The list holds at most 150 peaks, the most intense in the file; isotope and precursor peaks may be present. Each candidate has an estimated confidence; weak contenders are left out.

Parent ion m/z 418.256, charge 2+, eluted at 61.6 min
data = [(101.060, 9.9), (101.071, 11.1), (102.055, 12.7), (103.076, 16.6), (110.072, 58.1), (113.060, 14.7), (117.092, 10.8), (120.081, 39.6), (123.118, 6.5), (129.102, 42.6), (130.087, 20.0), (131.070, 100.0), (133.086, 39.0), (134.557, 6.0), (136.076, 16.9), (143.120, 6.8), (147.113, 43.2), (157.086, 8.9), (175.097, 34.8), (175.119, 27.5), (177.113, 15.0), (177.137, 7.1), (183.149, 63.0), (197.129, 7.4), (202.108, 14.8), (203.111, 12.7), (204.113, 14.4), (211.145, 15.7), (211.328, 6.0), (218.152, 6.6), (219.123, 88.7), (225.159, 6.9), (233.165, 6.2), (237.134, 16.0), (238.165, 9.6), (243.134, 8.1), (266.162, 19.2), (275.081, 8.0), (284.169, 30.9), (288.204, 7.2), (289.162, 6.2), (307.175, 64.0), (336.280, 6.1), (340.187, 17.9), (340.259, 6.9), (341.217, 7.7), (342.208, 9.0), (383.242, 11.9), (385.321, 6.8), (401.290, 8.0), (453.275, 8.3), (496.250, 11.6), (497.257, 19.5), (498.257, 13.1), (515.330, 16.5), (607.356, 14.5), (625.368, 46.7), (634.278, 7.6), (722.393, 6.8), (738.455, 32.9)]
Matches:
  PIEIVHK (99%)
Modified residues: none
Formula: C39H66N10O10
Calculated monoisotopic mass: 834.4963 Da
Cleavages seen: 6 of 6
Neutral mass: 834.497 Da
Order not shown by the fragments: none
What each peak is:
ion	m/z
immonium E	102.055
immonium H	110.072
y1-H2O+	129.102
y1-NH3+	130.087
y1+	147.113
a2+	183.149
b2+	211.145
y2-H2O+	266.162
y2+	284.169
b3+	340.187
y3+	383.242
b4+	453.275
y5-H2O+	607.356
y5+	625.368
y6+	738.455

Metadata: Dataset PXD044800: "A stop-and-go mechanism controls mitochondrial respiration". Source organism: Saccharomyces cerevisiae. Experimental condition: material: mitochondria. The peptides result from digestion with trypsin. Acquisition instrument: Orbitrap Exploris 480.